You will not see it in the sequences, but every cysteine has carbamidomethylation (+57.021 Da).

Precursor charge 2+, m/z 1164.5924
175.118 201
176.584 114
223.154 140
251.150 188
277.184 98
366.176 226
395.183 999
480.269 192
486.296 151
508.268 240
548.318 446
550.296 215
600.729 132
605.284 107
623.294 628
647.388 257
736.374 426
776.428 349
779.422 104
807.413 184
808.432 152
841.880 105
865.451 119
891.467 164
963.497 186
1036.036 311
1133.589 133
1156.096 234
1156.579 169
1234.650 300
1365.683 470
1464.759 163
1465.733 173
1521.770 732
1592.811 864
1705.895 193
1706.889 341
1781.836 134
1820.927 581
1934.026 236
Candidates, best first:
  WAHLDIAGVMTNKDEVPYLR: 0.99
Mods: none | Mass error: -1.3 ppm | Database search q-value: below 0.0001 | From protein: Cytosol aminopeptidase (LAP3, P28838) | Protein positions: 477-496 | Protein's organism: Homo sapiens | Stretches of unproven order: W1-A2, N12-K13, P17-L19
Fragment annotation:
m/z 175.118: y1
m/z 223.154: HL-CO internal
m/z 251.150: HL internal
m/z 366.176: HLD internal
m/z 395.183: b3
m/z 480.269: a4
m/z 508.268: b4
m/z 548.318: y4
m/z 605.284: b5-H2O
m/z 623.294: b5
m/z 647.388: y5
m/z 736.374: b6
m/z 776.428: y6
m/z 779.422: a7
m/z 807.413: b7
m/z 891.467: y7
m/z 963.497: b9
m/z 1036.036: y18++
m/z 1133.589: y9
m/z 1156.096: precursor-NH3++
m/z 1234.650: y10
m/z 1365.683: y11
m/z 1464.759: y12
m/z 1521.770: y13
m/z 1592.811: y14
m/z 1705.895: y15
m/z 1706.889: y15 isotope
m/z 1820.927: y16
m/z 1934.026: y17

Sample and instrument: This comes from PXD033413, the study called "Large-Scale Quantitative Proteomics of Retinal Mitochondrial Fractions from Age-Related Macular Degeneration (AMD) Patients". Organism of origin: Homo sapiens. Sample details: material: retinal pigment epithelium, organelle-enriched fraction; clinical group: early AMD (Minnesota Grading System stage 2). The enzyme used for digestion was trypsin. The measurements were made on Orbitrap Fusion Lumos.